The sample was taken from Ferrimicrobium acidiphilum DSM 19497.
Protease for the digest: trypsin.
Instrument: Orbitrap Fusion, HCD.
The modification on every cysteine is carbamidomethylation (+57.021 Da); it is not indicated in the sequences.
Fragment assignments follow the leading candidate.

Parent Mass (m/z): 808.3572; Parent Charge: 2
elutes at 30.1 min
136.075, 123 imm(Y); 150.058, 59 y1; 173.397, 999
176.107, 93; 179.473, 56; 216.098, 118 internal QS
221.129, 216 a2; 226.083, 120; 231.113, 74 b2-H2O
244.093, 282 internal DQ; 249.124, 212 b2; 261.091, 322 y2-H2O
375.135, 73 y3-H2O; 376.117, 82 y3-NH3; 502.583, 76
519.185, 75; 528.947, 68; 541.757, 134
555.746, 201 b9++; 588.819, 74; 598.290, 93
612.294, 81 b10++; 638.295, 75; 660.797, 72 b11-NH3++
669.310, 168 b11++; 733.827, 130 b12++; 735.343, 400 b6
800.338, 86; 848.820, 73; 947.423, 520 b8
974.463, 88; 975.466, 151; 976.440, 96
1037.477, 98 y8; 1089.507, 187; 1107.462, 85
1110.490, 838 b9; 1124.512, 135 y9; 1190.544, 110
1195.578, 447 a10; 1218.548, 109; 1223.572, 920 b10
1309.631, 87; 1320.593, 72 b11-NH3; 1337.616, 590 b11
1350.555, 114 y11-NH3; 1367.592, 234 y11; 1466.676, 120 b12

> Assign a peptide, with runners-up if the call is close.
FTDQSRPDYINEM [99%]